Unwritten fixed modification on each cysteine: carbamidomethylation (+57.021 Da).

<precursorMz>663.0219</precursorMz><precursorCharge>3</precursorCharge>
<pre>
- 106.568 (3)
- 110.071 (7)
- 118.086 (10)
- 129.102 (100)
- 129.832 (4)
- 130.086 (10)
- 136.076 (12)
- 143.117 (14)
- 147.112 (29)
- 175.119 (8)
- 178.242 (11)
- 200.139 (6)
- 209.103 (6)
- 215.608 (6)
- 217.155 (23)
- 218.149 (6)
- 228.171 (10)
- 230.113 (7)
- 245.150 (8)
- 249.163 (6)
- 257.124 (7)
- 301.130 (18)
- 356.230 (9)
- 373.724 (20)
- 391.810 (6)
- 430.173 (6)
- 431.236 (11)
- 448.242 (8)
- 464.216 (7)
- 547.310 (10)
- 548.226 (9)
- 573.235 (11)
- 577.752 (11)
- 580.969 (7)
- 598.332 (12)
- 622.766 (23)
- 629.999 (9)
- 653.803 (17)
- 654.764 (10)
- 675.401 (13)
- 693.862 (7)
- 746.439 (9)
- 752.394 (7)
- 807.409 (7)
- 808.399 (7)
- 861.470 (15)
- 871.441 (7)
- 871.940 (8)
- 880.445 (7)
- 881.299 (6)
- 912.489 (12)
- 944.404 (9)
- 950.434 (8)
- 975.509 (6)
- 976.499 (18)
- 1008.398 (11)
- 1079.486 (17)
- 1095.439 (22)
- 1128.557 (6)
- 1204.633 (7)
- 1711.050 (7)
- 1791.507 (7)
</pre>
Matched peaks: 147.112 [y1], 218.149 [y2], 448.242 [y4], 547.310 [y5], 675.401 [y6], 746.439 [y7], 373.724 [y7 2+], 861.470 [y8], 431.236 [y8 2+], 976.499 [y9], 752.394 [y14 2+], 880.445 [y16 2+], 629.999 [y17 3+], 228.171 [b2], 356.230 [b3], 912.489 [b8], 129.102 [y1-H2O], 130.086 [y1-NH3], 200.139 [y2-H2O], 807.409 [y15-H2O 2+], 871.441 [y16-H2O 2+], 871.940 [y16-NH3 2+]
Best match: VKQQTQAQVDN[Deamidated]AKVETAK
Assignment confidence: 99%
Elemental formula: C83H143N25O31; Monoisotopic mass: 1986.0382 Da; Error: +2.9 ppm; Matched intensity: 46%; Backbone bonds with an ion: 13 of 17; Stretches of unproven order: T5-Q8, E15-T16

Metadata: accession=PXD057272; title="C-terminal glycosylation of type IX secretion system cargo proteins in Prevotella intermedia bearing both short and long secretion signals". The sample was prepared from Prevotella intermedia ATCC 25611 = DSM 20706. Sample details: strain: ATCC 25611; medium: brain-heart infusion and tryptic soy broth with hemin, vitamin K and cysteine; time: 24 h growth. The proteins were cleaved with trypsin. These spectra were measured on Orbitrap Fusion Lumos.